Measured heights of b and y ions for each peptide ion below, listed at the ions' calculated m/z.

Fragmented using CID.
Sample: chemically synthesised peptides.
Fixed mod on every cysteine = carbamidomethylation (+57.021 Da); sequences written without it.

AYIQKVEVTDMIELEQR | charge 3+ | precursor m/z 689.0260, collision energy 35
-----
{235.108, 5} "b2"
{273.156, 1} "y4 2+"
{303.178, 25} "y2"
{337.677, 1} "y5 2+"
{348.192, 8} "b3"
{352.211, 1} "b6 2+"
{394.219, 7} "y6 2+"
{432.220, 56} "y3"
{459.739, 5} "y7 2+"
{466.266, 2} "b8 2+"
{476.250, 5} "b4"
{516.790, 5} "b9 2+"
{517.253, 9} "y8 2+"
{545.304, 55} "y4"
{567.777, 9} "y9 2+"
{574.303, 49} "b10 2+"
{604.345, 12} "b5"
{617.311, 12} "y10 2+"
{639.824, 62} "b11 2+"
{674.347, 100} "y5"
{681.832, 1} "y11 2+"
{696.366, 13} "b12 2+"
{703.414, 7} "b6"
{731.366, 3} "y12 2+"
{760.887, 71} "b13 2+"
{787.431, 36} "y6"
{795.414, 5} "y13 2+"
{817.429, 55} "b14 2+"
{832.456, 21} "b7"
{859.443, 11} "y14 2+"
{881.950, 48} "b15 2+"
{915.985, 25} "y15 2+"
{918.471, 10} "y7"
{931.525, 21} "b8"
{945.979, 15} "b16 2+"
{997.517, 1} "y16 2+"
{1032.572, 10} "b9"
{1033.498, 10} "y8"
{1134.546, 3} "y9"
{1147.599, 10} "b10"
{1233.614, 1} "y10"
{1278.640, 12} "b11"
{1362.657, 1} "y11"
{1391.724, 2} "b12"
{1520.766, 1} "b13"
{1633.851, 1} "b14"
-----

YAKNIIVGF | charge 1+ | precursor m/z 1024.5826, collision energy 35
-----
{322.176, 1} "y3"
{363.203, 2} "b3"
{435.260, 1} "y4"
{477.246, 4} "b4"
{548.344, 1} "y5"
{590.330, 22} "b5"
{662.387, 1} "y6"
{703.414, 46} "b6"
{790.482, 8} "y7"
{802.482, 100} "b7"
{859.504, 30} "b8"
{861.519, 1} "y8"
-----

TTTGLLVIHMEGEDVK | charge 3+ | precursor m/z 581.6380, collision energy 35
-----
{181.108, 1} "y3 2+"
{203.103, 6} "b2"
{246.181, 6} "y2"
{274.140, 1} "y5 2+"
{304.150, 1} "b3"
{338.661, 1} "y6 2+"
{361.172, 1} "b4"
{361.208, 1} "y3"
{404.181, 1} "y7 2+"
{468.779, 2} "b9 2+"
{472.711, 4} "y8 2+"
{474.256, 3} "b5"
{490.251, 1} "y4"
{529.253, 5} "y9 2+"
{534.299, 2} "b10 2+"
{547.272, 2} "y5"
{587.340, 1} "b6"
{627.332, 1} "b12 2+"
{635.329, 12} "y11 2+"
{676.315, 2} "y6"
{686.408, 1} "b7"
{691.853, 5} "b13 2+"
{691.871, 5} "y12 2+"
{720.382, 19} "y13 2+"
{749.366, 7} "b14 2+"
{770.906, 100} "y14 2+"
{798.901, 1} "b15 2+"
{807.355, 2} "y7"
{821.429, 3} "y15 2+"
{936.551, 1} "b9"
{944.414, 1} "y8"
{1057.498, 1} "y9"
{1156.567, 1} "y10"
{1196.634, 1} "b11"
{1269.651, 1} "y11"
-----

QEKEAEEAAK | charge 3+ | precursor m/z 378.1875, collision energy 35
-----
{145.097, 3} "y3 2+"
{147.113, 19} "y1"
{209.618, 10} "y4 2+"
{218.150, 19} "y2"
{258.108, 7} "b2"
{258.127, 7} "b4 2+"
{274.140, 6} "y5 2+"
{289.187, 56} "y3"
{293.645, 11} "b5 2+"
{309.658, 8} "y6 2+"
{358.167, 18} "b6 2+"
{386.203, 2} "b3"
{418.230, 100} "y4"
{422.688, 11} "b7 2+"
{438.227, 21} "y8 2+"
{458.206, 13} "b8 2+"
{493.725, 32} "b9 2+"
{502.748, 20} "y9 2+"
{515.246, 3} "b4"
{547.272, 30} "y5"
{586.283, 4} "b5"
{618.309, 4} "y6"
{715.326, 1} "b6"
{747.352, 4} "y7"
{844.368, 1} "b7"
{875.447, 1} "y8"
{915.405, 1} "b8"
-----

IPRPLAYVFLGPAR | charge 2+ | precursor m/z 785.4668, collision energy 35
-----
{246.156, 1} "y2"
{343.209, 3} "y3"
{367.245, 14} "b3"
{380.229, 1} "y7 2+"
{400.230, 7} "y4"
{406.245, 1} "b7 2+"
{461.761, 1} "y8 2+"
{464.298, 2} "b4"
{497.279, 3} "y9 2+"
{513.314, 4} "y5"
{529.313, 2} "b9 2+"
{577.382, 4} "b5"
{602.348, 6} "y11 2+"
{614.366, 2} "b11 2+"
{648.419, 4} "b6"
{660.383, 8} "y6"
{680.398, 45} "y12 2+"
{698.411, 3} "b13 2+"
{728.925, 16} "y13 2+"
{759.451, 10} "y7"
{811.482, 4} "b7"
{910.551, 10} "b8"
{922.515, 11} "y8"
{993.552, 10} "y9"
{1057.619, 13} "b9"
{1106.636, 2} "y10"
{1170.703, 17} "b10"
{1203.688, 100} "y11"
{1227.725, 14} "b11"
{1324.778, 1} "b12"
{1359.790, 1} "y12"
{1395.815, 10} "b13"
-----

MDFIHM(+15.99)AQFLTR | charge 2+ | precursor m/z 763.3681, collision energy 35
-----
{247.075, 6} "b2"
{276.167, 6} "y2"
{368.211, 1} "y6 2+"
{389.251, 12} "y3"
{394.143, 43} "b3"
{396.164, 1} "b6 2+"
{495.712, 1} "b8 2+"
{507.227, 8} "b4"
{510.258, 84} "y8 2+"
{536.319, 30} "y4"
{566.800, 22} "y9 2+"
{569.246, 1} "b9 2+"
{625.788, 1} "b10 2+"
{640.334, 100} "y10 2+"
{644.286, 43} "b5"
{664.378, 26} "y5"
{676.312, 2} "b11 2+"
{697.848, 14} "y11 2+"
{735.415, 80} "y6"
{791.321, 19} "b6"
{862.359, 12} "b7"
{882.450, 67} "y7"
{990.417, 15} "b8"
{1019.509, 98} "y8"
{1132.593, 6} "y9"
{1137.486, 12} "b9"
{1250.570, 10} "b10"
{1279.662, 2} "y10"
{1351.617, 5} "b11"
{1394.688, 1} "y11"
-----